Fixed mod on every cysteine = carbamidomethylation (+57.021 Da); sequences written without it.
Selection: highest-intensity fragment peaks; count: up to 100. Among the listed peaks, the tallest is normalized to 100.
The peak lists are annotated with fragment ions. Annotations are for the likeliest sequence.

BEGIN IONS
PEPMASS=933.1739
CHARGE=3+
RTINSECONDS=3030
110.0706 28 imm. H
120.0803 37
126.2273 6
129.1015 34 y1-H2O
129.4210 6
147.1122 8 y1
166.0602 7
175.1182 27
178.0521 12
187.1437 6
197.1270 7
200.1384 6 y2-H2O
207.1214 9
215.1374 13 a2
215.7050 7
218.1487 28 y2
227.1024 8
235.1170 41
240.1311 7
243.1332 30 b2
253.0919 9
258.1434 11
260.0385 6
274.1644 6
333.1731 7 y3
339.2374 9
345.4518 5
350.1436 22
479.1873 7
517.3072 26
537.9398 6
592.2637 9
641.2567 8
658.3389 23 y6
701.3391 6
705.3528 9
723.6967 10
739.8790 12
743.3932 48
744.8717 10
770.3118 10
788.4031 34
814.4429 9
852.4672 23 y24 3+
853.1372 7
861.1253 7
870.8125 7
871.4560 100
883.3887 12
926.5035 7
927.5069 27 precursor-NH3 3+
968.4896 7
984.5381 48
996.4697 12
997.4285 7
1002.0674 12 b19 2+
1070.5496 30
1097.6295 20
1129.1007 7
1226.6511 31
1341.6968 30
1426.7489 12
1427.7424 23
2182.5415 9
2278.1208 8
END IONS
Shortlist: {"IELGSPIKTLGAHETSVRLHPEVDAK": "tentative"}

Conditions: The sample derives from Streptomyces coelicolor A3(2). Conditions of this sample: strain: A3(2); material: 70S ribosome fraction; genotype: wild type; treatment: untreated. Digestion enzyme: trypsin. MS2 spectra: HCD, acquired on Q Exactive.